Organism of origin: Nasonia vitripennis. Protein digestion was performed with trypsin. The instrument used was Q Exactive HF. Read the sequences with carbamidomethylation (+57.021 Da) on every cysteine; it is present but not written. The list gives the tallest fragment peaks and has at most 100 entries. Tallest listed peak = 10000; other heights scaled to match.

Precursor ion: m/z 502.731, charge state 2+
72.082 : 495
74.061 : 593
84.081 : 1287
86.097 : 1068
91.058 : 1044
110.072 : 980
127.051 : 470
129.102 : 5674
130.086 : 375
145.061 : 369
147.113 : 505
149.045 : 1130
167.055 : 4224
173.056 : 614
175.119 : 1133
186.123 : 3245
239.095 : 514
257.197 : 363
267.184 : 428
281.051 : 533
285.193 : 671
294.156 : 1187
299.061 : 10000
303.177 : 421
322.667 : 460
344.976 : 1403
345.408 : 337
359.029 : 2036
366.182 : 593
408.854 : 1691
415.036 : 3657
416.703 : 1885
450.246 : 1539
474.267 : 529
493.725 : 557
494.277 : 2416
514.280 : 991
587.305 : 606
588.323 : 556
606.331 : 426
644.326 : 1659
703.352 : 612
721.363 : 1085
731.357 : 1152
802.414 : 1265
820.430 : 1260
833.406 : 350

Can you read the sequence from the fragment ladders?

Precursor (2+) at m/z 502.731: neutral mass 1003.447 Da.

y series, C-terminal residue first, counted from water plus a proton (19.018):
y1 175.119: +156.101 = R
y2 303.177: +128.058 = Q
y3 450.246: +147.069 = F
y4 587.305: +137.059 = H
y5 644.326: +57.021 = G
y6 731.357: +87.031 = S
Taking the last y ion from MH+ leaves 273.10 = a mass that would fit C(+57.02) + L/I, or S + W

That gives (273.10 Da)SGHFQR; these steps do not settle the rest.

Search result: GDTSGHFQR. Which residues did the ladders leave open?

GDT weighs 273.096, for the gap of 273.10.
Calculated mass 1003.447 Da; observed 1003.447 Da.

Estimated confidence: 99%
What each peak is: y(1) at 175.12 | y(2) at 303.18 | y(3) at 450.25 | y(4) at 587.31 | y(4)^2+ at 294.16 | y(5) at 644.33 | y(5)^2+ at 322.67 | y(6) at 731.36 | y(6)^2+ at 366.18 | y(7)^2+ at 416.70 | b(2) at 173.06 | a(2) at 145.06 | p-18^2+ at 493.73 | immonium T at 74.06 | immonium H at 110.07